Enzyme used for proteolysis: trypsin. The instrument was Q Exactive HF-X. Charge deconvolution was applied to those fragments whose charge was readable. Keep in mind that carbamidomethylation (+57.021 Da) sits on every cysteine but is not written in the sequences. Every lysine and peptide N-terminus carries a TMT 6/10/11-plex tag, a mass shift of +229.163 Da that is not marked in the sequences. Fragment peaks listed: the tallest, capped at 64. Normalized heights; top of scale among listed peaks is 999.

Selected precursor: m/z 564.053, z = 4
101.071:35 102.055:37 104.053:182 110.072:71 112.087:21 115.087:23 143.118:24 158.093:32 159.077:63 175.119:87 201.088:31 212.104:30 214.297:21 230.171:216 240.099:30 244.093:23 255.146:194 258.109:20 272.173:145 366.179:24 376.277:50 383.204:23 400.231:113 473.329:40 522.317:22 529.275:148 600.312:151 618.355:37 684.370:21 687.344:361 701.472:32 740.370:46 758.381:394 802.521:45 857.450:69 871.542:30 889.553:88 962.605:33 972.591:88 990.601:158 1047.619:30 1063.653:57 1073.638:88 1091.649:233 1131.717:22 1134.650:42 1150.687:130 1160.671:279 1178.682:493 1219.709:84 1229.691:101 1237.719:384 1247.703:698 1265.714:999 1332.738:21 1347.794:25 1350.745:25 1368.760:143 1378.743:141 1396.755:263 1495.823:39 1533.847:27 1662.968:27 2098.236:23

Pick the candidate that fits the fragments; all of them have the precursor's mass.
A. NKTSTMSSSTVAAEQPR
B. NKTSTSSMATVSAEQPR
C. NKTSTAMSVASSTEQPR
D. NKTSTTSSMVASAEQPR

Option D. Matched ions (b and y): 9 for A, 10 for B, 8 for C and 17 for D.

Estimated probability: 99%
Identified fragments: 101.071 is immonium Q, 102.055 is immonium E, 104.053 is immonium M, 112.087 is immonium R-17, 158.093 is y1-17, 159.077 is int. AS, 175.119 is y1, 201.088 is int. AE, 230.171 is intact tag, 240.099 is int. EQ-18, 255.146 is y2-17, 258.109 is int. EQ, 272.173 is y2, 383.204 is y3-17, 400.231 is y3, 529.275 is y4, 600.312 is y5, 687.344 is y6, 701.472 is b2, 740.370 is y7-18, 758.381 is y7, 802.521 is b3, 857.450 is y8, 871.542 is b4-18, 889.553 is b4, 962.605 is a5, 972.591 is b5-18, 990.601 is b5, 1063.653 is a6, 1073.638 is b6-18, 1091.649 is b6, 1150.687 is a7, 1160.671 is b7-18, 1178.682 is b7, 1237.719 is a8, 1247.703 is b8-18, 1265.714 is b8, 1368.760 is a9, 1378.743 is b9-18, 1396.755 is b9, 1495.823 is b10